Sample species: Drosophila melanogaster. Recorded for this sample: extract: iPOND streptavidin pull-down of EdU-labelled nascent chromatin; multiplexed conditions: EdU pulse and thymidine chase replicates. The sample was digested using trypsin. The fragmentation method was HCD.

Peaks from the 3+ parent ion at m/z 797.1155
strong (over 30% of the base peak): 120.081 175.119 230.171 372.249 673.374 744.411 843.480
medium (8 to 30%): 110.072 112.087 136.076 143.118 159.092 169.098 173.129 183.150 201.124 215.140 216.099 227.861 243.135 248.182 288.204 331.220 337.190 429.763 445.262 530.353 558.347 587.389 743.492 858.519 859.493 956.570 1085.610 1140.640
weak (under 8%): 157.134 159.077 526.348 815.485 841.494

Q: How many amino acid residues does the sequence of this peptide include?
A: 19 residues long.

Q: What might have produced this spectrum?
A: (tmt)-TNLDAVIEFAIDDSLLVRR - 99%

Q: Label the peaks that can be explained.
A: 112.087: Imm-R-NH3, 120.081: Imm-F, 173.129: internal SL-CO, 175.119: y1, 201.124: internal SL, 215.140: internal IE-CO, 230.171: tag ion, 243.135: internal IE, 331.220: b1, 372.249: y6++, 429.763: y7++, 445.262: b2, 526.348: y4-NH3, 530.353: a3, 558.347: b3, 673.374: b4, 743.492: y6, 744.411: b5, 815.485: a6, 841.494: y7-NH3, 843.480: b6, 858.519: y7, 956.570: b7, 1085.610: b8, 1140.640: y10-NH3

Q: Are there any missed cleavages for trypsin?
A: Missed cleavage count: 1; located after R18.

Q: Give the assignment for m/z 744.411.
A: It is b5 at m/z 744.411: the first 5 residues (TNLDA), charge 1+.

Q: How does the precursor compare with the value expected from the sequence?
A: Expected m/z 797.1145; deviation +1.3 ppm.